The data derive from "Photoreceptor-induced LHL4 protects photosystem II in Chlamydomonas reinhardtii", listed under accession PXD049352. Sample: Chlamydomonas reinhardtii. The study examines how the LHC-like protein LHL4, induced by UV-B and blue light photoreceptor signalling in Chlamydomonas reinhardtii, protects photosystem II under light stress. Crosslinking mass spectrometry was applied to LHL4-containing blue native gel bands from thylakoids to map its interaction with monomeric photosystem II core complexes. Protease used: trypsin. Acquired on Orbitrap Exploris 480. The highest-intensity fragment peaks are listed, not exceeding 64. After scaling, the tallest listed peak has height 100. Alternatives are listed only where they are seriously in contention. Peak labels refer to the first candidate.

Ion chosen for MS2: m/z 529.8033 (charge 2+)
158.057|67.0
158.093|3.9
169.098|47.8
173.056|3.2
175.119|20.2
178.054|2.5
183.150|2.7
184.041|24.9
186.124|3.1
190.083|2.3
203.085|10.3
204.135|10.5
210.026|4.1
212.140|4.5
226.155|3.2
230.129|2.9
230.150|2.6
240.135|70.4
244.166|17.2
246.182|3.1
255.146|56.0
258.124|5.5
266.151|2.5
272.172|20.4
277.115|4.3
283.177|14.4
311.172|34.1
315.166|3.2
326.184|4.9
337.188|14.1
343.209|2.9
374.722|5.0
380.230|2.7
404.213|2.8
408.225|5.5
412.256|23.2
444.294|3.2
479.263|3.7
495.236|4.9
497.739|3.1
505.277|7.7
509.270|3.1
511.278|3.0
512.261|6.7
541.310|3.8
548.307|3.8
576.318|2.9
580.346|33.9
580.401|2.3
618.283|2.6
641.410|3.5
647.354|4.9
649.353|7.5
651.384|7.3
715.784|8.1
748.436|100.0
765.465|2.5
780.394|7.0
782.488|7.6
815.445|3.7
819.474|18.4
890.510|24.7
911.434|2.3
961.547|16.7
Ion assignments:
m/z 244.166: y2+
m/z 412.256: y4+
m/z 580.346: y6+
m/z 651.384: y7+
m/z 748.436: y8+
m/z 374.722: y8++
m/z 819.474: y9+
m/z 890.510: y10+
m/z 961.547: y11+
m/z 169.098: b2+
m/z 240.135: b3+
m/z 311.172: b4+
m/z 408.225: b5+
m/z 479.263: b6+
m/z 576.318: b7+
m/z 647.354: b8+
m/z 815.445: b10+
m/z 226.155: y2-H2O+
m/z 212.140: a3+
m/z 283.177: a4+
m/z 380.230: a5+
m/z 266.151: int PAP
m/z 337.188: int APAP
m/z 505.277: int PAPAPA
Top candidate: PAAAPAPAPAPK
Certainty: 99%
Elemental formula: C49H79N13O13 | Calculated monoisotopic mass: 1057.5920 Da | Mass error: +0.0 ppm | Explained intensity: 58% | Cleavages seen: 9 of 11 | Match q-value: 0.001 | Taxon: Chlamydomonas reinhardtii | Observed mass: 1057.592 Da | Order taken from the database: P9-A10, P11-K12